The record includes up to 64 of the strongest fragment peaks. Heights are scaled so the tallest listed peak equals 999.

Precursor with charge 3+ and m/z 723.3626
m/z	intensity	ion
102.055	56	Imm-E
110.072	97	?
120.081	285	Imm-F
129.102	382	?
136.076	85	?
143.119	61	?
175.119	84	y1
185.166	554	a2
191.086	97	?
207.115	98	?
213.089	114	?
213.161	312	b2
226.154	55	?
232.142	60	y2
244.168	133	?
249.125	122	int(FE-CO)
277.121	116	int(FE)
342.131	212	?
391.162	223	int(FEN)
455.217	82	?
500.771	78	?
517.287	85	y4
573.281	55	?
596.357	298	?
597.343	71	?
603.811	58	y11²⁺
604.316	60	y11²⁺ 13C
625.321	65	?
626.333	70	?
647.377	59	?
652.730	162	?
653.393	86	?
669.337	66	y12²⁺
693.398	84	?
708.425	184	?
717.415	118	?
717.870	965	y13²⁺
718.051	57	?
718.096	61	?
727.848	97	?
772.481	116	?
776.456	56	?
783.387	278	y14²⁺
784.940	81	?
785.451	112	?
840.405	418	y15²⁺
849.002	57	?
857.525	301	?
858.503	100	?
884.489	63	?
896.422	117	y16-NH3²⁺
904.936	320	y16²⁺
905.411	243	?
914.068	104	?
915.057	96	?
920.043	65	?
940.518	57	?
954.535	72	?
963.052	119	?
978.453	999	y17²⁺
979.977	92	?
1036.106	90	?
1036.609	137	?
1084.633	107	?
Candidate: LVFENMPMVGALSFDREGR (near certain, 99%)
Theoretical neutral mass: 2167.0554 Da | Precursor mass error: +4.9 ppm | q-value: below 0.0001 | From protein: PAS domain S-box-containing protein/diguanylate cyclase (GGDEF) domain-containing protein (SAMN02745219_03215, A0A1M6LQD4) | Location: 140-158 | Observed mass: 2167.066 Da | Residues whose order the peaks leave open: L1-V2, V9-D15, R16-E17

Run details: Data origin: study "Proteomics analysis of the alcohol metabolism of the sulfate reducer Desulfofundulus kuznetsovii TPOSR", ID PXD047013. Biological source: Desulfofundulus sp. TPOSR. Sample conditions: strain: TPOSR (DSM 110707); genome: GCF_011393055.1; material: cells; treatment: lactate (20 mM) as electron donor; time: mid-exponential phase. The digest was prepared with trypsin. The fragmentation method was HCD, and the measurements were made on Orbitrap Exploris 480.